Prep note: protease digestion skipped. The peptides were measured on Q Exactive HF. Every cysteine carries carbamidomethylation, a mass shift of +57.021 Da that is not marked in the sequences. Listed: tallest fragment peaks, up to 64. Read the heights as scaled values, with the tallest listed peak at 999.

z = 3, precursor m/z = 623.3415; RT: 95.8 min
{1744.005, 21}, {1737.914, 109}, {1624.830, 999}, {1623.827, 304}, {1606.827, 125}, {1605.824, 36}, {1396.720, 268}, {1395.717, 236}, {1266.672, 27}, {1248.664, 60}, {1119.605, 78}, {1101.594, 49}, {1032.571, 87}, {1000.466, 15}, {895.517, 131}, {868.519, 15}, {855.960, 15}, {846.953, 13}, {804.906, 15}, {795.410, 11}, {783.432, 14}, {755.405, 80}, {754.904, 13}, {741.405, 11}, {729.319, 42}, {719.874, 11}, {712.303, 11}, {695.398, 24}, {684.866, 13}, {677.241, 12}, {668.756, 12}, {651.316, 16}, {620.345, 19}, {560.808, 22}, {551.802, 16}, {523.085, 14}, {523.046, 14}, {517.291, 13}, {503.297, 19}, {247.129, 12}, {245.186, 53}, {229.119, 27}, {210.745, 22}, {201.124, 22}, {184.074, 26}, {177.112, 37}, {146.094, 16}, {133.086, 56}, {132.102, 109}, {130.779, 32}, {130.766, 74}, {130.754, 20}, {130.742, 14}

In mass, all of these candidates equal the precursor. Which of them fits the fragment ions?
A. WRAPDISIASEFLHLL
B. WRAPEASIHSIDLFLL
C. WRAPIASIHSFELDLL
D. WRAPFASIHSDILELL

C, namely WRAPIASIHSFELDLL. Matches among the b and y ions: 3 for A, 4 for B, 10 for C and 3 for D.

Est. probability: 99%
Ions assigned: 132.102 [y1+], 245.186 [y2+], 695.398 [b6+], 895.517 [b8+], 1032.571 [b9+], 1119.605 [b10+], 1266.672 [b11+], 1395.717 [b12+], 754.904 [b13++], 1623.827 [b14+], 1101.594 [b10-H2O+], 1248.664 [b11-H2O+], 1605.824 [b14-H2O+], 1396.720 [b12+ 13C]